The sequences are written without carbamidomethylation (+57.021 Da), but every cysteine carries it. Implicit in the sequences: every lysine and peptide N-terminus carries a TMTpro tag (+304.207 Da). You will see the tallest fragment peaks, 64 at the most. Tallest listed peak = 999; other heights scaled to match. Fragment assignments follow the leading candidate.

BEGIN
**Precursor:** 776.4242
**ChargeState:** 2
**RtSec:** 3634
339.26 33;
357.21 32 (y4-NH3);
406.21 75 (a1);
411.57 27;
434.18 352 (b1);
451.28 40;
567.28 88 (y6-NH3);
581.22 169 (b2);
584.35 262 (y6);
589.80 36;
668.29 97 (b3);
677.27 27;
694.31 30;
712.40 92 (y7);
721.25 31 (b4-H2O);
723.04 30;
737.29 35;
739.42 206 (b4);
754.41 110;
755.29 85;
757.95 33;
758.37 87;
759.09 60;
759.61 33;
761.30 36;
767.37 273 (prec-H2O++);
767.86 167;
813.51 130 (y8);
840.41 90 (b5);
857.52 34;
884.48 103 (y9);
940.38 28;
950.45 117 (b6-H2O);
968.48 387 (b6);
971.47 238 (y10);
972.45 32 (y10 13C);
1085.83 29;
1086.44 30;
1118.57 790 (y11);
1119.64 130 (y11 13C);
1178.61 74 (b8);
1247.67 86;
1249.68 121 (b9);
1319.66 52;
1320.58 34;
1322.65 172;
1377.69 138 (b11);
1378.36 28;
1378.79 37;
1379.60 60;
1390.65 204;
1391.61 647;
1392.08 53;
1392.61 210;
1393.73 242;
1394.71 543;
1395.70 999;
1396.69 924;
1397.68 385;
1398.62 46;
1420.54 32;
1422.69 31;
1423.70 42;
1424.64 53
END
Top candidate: EFSATQPLAGAR
P(correct): 0.99
Molecular formula: C62[13C]7H111N17[15N]2O21 | Monoisotopic mass: 1550.8377 Da | Precursor mass error: -2.5 ppm | Observed mass: 1550.834 Da | Order not shown by the fragments: P7-L8, G10-A11

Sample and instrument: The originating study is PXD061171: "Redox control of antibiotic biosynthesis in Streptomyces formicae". Derived from Streptomyces formicae. Protease: trypsin. Fragment spectra were generated by CID and measured on Orbitrap Eclipse. Fragment masses are of low resolution, good to about 0.5 m/z.